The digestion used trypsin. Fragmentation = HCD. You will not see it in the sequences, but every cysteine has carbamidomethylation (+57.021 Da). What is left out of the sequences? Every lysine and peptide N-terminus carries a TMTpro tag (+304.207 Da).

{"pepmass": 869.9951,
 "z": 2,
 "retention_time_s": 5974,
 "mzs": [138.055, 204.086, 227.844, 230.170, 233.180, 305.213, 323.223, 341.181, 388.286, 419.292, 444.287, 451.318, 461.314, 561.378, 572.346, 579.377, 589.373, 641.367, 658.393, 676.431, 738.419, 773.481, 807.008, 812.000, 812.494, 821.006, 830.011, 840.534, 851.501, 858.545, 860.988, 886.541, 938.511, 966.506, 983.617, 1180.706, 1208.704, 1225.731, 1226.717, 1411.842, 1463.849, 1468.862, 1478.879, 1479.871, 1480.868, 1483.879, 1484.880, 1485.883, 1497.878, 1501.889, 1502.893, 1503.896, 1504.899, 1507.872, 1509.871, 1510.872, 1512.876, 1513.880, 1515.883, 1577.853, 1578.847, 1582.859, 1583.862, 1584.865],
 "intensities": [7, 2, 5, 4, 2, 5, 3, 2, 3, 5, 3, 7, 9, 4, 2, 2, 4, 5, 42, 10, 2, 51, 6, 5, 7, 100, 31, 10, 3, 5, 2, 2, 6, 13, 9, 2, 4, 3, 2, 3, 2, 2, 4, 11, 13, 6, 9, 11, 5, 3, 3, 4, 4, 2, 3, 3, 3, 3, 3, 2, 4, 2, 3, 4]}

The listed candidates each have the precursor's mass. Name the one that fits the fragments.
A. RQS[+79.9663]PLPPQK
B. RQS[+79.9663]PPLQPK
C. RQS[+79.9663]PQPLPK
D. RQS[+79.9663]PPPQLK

Candidate A.

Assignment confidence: almost certain, 99%
Ions assigned: 305.213 (tag ion) | 451.318 (y1) | 461.314 (b1) | 561.378 (a2) | 572.346 (b2-NH3) | 579.377 (y2) | 589.373 (b2) | 658.393 (b3-H3PO4) | 676.431 (y3) | 773.481 (y4) | 821.006 (prec-H3PO4++) | 860.988 (prec-H2O++) | 938.511 (a5) | 966.506 (b5) | 983.617 (y6) | 1180.706 (y8-H3PO4)